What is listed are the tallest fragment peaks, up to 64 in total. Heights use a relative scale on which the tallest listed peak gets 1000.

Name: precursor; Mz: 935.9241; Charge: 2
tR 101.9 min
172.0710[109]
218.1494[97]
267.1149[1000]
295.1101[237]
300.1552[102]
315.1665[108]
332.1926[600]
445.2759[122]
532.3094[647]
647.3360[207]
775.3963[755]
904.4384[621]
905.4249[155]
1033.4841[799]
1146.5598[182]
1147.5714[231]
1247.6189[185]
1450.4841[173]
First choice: MYNGGTTLEEAGDSINAK (prob. 99%)
Mods: none | Molecular formula: C77H123N21O31S | Calculated mass: 1869.8415 Da | Observed mass: 1869.834 Da | Residues whose order the peaks leave open: M1-Y2, N3-T6, A11-G12, A17-K18
Peak annotations:
- 267.1149: a2
- 1033.4841: y10
- 775.3963: y8
- 532.3094: y5
- 904.4384: y9
- 332.1926: y3
- 295.1101: b2
- 1147.5714: y11 isotope
- 647.3360: y6
- 1247.6189: y12
- 1146.5598: y11
- 445.2759: y4
- 172.0710: internal-NG
- 315.1665: y3-NH3
- 218.1494: y2

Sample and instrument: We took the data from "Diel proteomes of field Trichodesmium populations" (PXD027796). Sample conditions: organism: Trichodesmium; material: colonies of mixed morphology; setting: open ocean surface, subtropical Atlantic; extract: SDS protein extract, tryptic digest. Proteins were subjected to digestion with trypsin. Spectrometer: Q Exactive HF.